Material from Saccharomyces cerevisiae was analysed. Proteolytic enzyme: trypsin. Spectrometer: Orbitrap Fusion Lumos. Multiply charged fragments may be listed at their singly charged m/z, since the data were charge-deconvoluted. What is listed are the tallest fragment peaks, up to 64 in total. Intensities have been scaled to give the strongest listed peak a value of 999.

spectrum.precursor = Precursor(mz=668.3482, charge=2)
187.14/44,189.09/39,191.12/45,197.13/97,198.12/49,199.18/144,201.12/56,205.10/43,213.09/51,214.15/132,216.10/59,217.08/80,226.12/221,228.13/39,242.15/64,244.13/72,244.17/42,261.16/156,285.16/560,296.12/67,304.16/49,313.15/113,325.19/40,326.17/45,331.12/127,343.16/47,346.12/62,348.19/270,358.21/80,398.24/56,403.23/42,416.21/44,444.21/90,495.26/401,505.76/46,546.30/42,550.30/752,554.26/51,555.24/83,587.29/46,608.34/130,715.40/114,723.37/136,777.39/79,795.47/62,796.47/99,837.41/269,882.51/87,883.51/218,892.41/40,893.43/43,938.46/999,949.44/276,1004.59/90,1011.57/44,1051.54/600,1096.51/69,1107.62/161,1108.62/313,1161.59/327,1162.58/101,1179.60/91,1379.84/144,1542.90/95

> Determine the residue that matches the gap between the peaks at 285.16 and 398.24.
The distance between the peaks is 113.08, which fits the residue mass of leucine or isoleucine (L/I), 113.08.

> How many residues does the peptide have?
The peptide is 12 residues long.

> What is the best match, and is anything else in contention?
GVQITNDIFSNK 0.99

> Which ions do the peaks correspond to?
y2 261.16, y3 348.19, y4 495.26, y5 608.34, y6 723.37, y7 837.41, y8 938.46, y9 1051.54, y10 1179.60, b3 285.16, b4 398.24, y2-NH3 244.13, y10-H2O 1161.59, y10-NH3 1162.58, internal QI-CO 214.15, internal TN 216.10, internal VQ 228.13, internal QI 242.15, internal TND 331.12, internal NDI 343.16, internal ITND 444.21

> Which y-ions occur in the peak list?
y2, y3, y4, y5, y6, y7, y8, y9 and y10.

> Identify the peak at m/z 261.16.
m/z 261.16 represents y2, namely the last 2 residues (NK), charge 1+.